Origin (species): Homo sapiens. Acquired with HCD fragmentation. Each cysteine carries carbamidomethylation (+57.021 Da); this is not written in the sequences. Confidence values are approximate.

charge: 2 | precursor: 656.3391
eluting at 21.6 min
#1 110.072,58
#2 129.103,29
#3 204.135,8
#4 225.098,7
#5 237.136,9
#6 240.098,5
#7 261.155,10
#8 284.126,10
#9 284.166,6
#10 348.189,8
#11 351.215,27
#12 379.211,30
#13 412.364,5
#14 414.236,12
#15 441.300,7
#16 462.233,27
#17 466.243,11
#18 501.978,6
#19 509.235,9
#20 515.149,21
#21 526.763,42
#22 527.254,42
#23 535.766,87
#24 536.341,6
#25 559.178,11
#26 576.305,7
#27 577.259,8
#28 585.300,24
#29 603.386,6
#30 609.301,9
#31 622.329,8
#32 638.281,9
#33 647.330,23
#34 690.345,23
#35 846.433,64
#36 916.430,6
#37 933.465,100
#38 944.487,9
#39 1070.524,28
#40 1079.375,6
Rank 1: AAVHSGVLDNSGGK
Estimated probability: 0.99
Alternative assignments: none close
PTMs: none; Matched intensity: 82%; Bonds covered: 10 of 13; From protein: Vitrin (VIT, Q6UXI7); Position in protein: 88-101; Measured neutral mass: 1310.664 Da; Stretches of unproven order: G6-V7, G13-K14
Fragment assignments: 110.07 is immonium H; 129.10 is y1-H2O; 204.14 is y2; 225.10 is int HS; 237.14 is int VH; 261.16 is y3; 348.19 is y4; 351.22 is a4; 379.21 is b4; 462.23 is y5; 466.24 is b5; 526.76 is y11-H2O(2+); 527.25 is y11-NH3(2+); 535.77 is y11(2+); 577.26 is y6; 585.30 is y12(2+); 622.33 is b7; 647.33 is precursor-H2O(2+); 690.35 is y7; 846.43 is y9; 933.47 is y10; 1070.52 is y11